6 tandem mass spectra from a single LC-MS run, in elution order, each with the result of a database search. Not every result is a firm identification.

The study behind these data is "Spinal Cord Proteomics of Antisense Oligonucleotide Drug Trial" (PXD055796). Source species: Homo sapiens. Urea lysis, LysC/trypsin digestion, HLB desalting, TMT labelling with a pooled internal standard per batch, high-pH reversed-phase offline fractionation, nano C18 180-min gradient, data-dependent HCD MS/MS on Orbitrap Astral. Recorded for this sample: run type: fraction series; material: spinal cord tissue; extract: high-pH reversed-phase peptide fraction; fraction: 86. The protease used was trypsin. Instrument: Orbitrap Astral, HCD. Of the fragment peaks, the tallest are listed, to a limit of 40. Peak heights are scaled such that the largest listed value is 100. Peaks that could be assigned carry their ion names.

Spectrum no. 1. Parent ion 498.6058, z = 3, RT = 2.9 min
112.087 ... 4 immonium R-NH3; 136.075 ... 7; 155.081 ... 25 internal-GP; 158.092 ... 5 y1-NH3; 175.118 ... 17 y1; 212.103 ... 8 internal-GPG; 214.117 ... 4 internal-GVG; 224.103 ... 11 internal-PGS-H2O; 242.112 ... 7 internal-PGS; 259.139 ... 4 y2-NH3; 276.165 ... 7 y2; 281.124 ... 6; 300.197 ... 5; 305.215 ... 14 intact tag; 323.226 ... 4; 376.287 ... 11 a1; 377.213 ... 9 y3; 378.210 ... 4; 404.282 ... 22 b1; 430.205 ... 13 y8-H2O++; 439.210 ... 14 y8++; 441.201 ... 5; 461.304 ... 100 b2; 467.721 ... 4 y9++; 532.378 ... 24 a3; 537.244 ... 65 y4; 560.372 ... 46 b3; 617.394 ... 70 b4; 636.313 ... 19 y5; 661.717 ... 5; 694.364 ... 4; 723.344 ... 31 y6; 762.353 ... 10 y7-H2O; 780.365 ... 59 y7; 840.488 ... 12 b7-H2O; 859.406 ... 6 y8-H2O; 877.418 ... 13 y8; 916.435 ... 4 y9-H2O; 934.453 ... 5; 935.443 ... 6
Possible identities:
- (tmtpro)-VGVGPGSVC(cam)TTR - 0.99
Theoretical neutral mass: 1492.7993 Da
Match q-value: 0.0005
Observed mass: 1492.796 Da
Residues whose order the peaks leave open: none

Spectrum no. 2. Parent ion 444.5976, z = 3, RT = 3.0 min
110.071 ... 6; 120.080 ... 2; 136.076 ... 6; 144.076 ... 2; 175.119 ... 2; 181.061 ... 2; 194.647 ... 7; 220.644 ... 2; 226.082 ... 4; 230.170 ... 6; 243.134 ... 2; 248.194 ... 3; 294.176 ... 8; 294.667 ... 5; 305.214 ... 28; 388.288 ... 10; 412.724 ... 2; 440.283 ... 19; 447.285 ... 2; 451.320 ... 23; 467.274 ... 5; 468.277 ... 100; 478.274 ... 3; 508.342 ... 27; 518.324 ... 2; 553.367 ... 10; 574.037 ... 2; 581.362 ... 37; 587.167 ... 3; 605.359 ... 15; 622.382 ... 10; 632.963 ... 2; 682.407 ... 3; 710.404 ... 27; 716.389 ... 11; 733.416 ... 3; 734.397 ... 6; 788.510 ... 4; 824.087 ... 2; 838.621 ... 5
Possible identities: no confident match
Observed mass: 1330.771 Da

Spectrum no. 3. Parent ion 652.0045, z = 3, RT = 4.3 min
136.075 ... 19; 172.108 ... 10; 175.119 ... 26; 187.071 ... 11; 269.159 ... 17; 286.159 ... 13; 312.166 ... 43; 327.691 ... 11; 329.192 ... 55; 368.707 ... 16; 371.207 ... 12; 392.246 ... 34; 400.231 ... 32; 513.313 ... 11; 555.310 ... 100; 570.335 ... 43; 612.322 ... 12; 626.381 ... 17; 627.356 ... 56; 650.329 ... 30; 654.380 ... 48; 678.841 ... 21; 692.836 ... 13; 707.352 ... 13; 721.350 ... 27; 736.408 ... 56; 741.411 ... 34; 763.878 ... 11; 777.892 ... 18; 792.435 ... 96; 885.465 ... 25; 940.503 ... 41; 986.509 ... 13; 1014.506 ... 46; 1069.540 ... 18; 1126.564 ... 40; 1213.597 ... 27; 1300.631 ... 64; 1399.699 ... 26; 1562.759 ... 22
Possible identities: no confident match
Observed mass: 1952.992 Da

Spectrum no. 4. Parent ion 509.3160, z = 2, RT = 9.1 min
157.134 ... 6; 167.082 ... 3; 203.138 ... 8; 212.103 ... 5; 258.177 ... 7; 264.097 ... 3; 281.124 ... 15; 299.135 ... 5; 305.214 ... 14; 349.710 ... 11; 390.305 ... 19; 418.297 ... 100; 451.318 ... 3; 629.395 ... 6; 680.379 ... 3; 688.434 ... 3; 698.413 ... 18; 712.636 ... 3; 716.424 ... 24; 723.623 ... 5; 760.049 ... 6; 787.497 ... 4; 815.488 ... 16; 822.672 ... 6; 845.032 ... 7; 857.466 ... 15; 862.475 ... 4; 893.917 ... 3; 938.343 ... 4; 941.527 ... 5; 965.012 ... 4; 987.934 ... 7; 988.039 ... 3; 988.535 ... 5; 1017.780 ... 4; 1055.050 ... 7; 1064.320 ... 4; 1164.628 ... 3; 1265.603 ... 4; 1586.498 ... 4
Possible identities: no peptide assigned
Observed mass: 1016.617 Da

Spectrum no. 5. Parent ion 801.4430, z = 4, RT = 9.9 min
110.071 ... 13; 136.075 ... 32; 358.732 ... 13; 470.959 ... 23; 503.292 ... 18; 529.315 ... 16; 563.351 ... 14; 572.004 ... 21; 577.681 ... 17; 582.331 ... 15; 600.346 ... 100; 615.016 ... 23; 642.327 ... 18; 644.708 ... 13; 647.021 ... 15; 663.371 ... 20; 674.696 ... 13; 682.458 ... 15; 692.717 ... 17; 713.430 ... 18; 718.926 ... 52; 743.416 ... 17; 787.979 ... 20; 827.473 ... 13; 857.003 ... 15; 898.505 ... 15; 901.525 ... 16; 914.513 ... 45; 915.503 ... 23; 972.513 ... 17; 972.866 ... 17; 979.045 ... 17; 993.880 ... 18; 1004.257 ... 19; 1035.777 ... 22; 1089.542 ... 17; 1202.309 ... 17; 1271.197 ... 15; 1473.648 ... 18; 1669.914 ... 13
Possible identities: no confident match
Observed mass: 3201.743 Da

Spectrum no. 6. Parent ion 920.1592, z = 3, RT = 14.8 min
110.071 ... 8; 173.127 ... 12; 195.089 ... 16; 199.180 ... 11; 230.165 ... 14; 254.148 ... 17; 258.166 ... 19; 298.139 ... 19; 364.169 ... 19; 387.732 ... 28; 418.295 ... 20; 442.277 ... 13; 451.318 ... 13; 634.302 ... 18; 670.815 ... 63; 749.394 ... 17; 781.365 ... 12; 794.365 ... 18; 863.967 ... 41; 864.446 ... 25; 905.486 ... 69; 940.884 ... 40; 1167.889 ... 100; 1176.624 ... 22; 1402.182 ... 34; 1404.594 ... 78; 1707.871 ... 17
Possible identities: not identified
Observed mass: 2757.456 Da